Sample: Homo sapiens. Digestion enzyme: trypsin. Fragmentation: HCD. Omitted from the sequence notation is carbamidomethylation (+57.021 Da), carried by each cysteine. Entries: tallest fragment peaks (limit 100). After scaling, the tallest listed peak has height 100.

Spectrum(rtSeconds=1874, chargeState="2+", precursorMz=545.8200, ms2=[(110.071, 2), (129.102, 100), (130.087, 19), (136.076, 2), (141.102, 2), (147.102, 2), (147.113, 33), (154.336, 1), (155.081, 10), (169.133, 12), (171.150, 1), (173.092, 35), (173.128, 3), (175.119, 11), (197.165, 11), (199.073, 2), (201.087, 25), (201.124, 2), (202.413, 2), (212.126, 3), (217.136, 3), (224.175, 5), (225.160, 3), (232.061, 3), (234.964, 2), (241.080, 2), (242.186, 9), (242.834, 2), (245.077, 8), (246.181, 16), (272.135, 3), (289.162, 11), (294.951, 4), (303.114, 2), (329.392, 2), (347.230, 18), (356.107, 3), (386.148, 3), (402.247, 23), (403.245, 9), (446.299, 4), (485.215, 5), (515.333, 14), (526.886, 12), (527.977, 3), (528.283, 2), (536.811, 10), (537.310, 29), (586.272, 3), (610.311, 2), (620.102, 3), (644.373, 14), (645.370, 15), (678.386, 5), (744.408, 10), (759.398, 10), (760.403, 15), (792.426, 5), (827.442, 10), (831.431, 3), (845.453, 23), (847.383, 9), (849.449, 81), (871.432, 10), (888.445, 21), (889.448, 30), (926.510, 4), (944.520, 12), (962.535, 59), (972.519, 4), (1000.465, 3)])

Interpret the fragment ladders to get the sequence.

Converting the precursor at m/z 545.8200 (2+) to neutral mass gives 1089.625 Da.

y ions: C-terminus first, starting mass water plus a proton (19.018):
y1 147.113: +128.095 = K
y2 246.181: +99.068 = V
y3 347.230: +101.049 = T
y4 446.299: +99.069 = V
y6 678.386: +232.087 = a gap consistent with M + T
y7 792.426: +114.040 = N
y8 849.449: +57.023 = G
y9 962.535: +113.086 = L/I
Remainder from the last y ion to MH+: 128.10 = K

b-ion series, N-terminus onward, starting at 1.007 (a proton):
b2 242.186: +241.179 = a gap consistent with K + L/I
b 744.408: +502.222 = a gap that this step does not resolve
b 845.453: +101.045 = T
b 944.520: +99.067 = V
Between the last b ion and the whole peptide (MH+ - H2O): 128.10 = K

These steps get as far as KLGN{232.087}VTVK, leaving the gaps open. Any L could be I.

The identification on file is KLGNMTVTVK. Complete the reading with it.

Gap 232.087 -> MT (232.088)
Its calculated mass is 1089.622 Da, and the precursor gives 1089.625.

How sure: almost certain, 99%
Fragment annotation: 129.102 -> y1-H2O; 130.087 -> y1-NH3; 147.113 -> y1; 173.128 -> TV-CO internal; 201.124 -> TV internal; 224.175 -> b2-H2O; 225.160 -> b2-NH3; 242.186 -> b2; 246.181 -> y2; 303.114 -> GNM internal; 347.230 -> y3; 446.299 -> y4; 536.811 -> precursor-H2O^2; 537.310 -> precursor-NH3^2; 678.386 -> y6; 744.408 -> b7; 792.426 -> y7; 827.442 -> b8-H2O; 831.431 -> y8-H2O; 845.453 -> b8; 849.449 -> y8; 926.510 -> b9-H2O; 944.520 -> b9; 962.535 -> y9